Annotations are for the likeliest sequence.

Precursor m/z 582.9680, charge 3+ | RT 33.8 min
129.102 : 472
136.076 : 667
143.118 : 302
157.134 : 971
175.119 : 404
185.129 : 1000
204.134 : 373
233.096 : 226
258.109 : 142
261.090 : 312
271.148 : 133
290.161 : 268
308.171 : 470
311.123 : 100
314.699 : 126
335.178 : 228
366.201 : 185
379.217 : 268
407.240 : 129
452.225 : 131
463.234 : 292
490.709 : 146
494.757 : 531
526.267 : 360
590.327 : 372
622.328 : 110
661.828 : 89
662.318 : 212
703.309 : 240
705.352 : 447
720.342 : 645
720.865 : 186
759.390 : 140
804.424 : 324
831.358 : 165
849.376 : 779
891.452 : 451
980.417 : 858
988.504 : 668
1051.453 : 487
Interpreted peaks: 175.119 y1; 590.327 y5; 705.352 y6; 804.424 y7; 891.452 y8; 988.504 y9; 494.757 y9++; 526.267 y14+++; 308.171 b3; 407.240 b4; 622.328 b6; 759.390 b7; 661.828 y12-H2O++; 662.318 y12-NH3++; 290.161 b3-H2O; 463.234 b9-H2O++; 143.118 a2; 452.225 HVQS internal
Ranking: {"GLHVQSHPSVDSNLTR": "99%"}
PTMs: none
Error: +0.7 ppm
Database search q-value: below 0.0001
Source protein: Zinc finger protein GLI2 (Gli2, Q0VGT2)
Location: 992-1007
Residues whose order the peaks leave open: G1-L2, Q5-S6, S12-T15

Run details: Sample species: Mus musculus. Sample conditions: material: nuclear extract; extract: GFP-trap immunoprecipitate. Proteolysis was carried out with trypsin. The peptide ions were fragmented by HCD; the mass spectrometer was Q Exactive HF-X.